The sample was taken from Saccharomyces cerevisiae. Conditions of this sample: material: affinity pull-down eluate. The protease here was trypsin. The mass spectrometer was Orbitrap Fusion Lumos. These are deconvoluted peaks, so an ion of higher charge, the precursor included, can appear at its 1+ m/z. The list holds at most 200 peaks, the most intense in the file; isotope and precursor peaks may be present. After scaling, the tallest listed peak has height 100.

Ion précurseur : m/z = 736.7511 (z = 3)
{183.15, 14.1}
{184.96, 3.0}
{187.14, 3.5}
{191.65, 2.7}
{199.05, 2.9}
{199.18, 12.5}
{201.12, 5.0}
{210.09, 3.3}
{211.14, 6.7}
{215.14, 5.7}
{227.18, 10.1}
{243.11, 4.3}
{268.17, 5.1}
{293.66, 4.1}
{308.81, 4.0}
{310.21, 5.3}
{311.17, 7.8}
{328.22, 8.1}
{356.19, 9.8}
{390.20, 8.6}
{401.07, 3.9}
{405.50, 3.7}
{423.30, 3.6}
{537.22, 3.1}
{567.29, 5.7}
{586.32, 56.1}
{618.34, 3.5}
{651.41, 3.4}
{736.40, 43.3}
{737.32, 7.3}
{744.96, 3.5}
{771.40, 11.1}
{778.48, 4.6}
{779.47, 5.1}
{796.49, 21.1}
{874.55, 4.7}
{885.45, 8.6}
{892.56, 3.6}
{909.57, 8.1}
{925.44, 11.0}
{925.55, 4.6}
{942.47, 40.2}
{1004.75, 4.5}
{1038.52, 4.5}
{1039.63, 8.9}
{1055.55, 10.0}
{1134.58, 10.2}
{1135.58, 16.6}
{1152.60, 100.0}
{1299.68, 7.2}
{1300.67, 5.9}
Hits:
* LLTLLNQLFPLGNGQPVNEK - 99%
Modified residues: none
Chemical formula: C101H166N26O29
Precursor mass error: +0.0 ppm
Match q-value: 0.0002
Order taken from the database: L4-Q7, G14-Q15, P16-V17, N18-K20
Fragment assignments: 390.20 = y3, 586.32 = y5, 293.66 = y5++, 771.40 = y7, 885.45 = y8, 942.47 = y9, 1055.55 = y10, 1152.60 = y11, 1299.68 = y12, 227.18 = b2, 328.22 = b3, 796.49 = b7, 909.57 = b8, 925.44 = y9-NH3, 1038.52 = y10-NH3, 1134.58 = y11-H2O, 1135.58 = y11-NH3, 310.21 = b3-H2O, 423.30 = b4-H2O, 651.41 = b6-NH3, 778.48 = b7-H2O, 779.47 = b7-NH3, 892.56 = b8-NH3, 1039.63 = b9-NH3, 199.18 = a2, 183.15 = int(PL-CO), 187.14 = int(LT-CO), 211.14 = int(PL), 215.14 = int(LT), 243.11 = int(NQ), 268.17 = int(PLG), 311.17 = int(PVN), 356.19 = int(LNQ), 567.29 = int(PLGNGQ)